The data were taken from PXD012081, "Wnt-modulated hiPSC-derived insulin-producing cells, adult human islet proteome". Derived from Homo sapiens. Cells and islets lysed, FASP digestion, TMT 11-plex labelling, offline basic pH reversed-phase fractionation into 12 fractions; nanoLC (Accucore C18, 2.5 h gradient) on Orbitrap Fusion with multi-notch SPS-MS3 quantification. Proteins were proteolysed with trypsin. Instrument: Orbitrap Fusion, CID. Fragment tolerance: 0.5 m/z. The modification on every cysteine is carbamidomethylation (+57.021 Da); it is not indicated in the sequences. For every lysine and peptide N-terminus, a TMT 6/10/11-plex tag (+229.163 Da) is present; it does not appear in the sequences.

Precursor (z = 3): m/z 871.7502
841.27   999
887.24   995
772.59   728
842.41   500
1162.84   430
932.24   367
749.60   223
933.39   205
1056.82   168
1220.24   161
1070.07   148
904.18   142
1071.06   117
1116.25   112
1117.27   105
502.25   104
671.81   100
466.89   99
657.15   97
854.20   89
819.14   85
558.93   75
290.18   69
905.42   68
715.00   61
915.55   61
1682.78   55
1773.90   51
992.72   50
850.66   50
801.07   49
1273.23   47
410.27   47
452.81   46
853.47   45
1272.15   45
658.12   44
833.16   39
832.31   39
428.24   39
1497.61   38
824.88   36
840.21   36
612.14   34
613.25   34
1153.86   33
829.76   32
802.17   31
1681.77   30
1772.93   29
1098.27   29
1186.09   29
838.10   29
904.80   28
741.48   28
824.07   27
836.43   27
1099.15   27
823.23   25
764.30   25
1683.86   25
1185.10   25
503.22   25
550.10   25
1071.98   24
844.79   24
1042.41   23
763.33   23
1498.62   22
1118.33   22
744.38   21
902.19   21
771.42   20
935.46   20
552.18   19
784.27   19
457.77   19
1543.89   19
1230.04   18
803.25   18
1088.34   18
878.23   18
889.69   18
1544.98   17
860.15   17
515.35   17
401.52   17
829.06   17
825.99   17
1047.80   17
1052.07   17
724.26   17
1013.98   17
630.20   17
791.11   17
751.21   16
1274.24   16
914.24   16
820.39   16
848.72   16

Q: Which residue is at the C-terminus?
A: Arginine (R).

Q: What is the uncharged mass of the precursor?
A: Mass (neutral) 2612.229 Da, computed as (m/z − 1.00728) × 3.

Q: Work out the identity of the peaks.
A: 1070.07: y10; 1185.10: y11 +D; 1272.15: y12 +S; 749.60: y14++ +PQ; 1042.41: y20++; 819.14: b6; 932.24: b7 +I; 466.89: b7++; 1116.25: b9 +PS; 671.81: b11++ +PQ; 772.59: b13++ +SD; 887.24: b16++ +GGD; 1056.82: b19++ +PNQ; 1162.84: b21++ +PD; 1220.24: b22++ +D; 612.14: y5-H2O; 823.23: y7-H2O; 824.07: y7-NH3; 1098.27: b9-H2O; 904.18: a7; 502.25: a3 or y4; 841.27: y7 or y16++; 933.39: b7 iso1; 1071.06: y10 iso1

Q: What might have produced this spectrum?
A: RGSTTSIPSPQSDGGDPNQPDDR, 0.99

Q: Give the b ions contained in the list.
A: b6, b7, b9, b11, b13, b16, b19, b21 and b22.

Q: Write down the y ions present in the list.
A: y10, y11, y12, y14 and y20.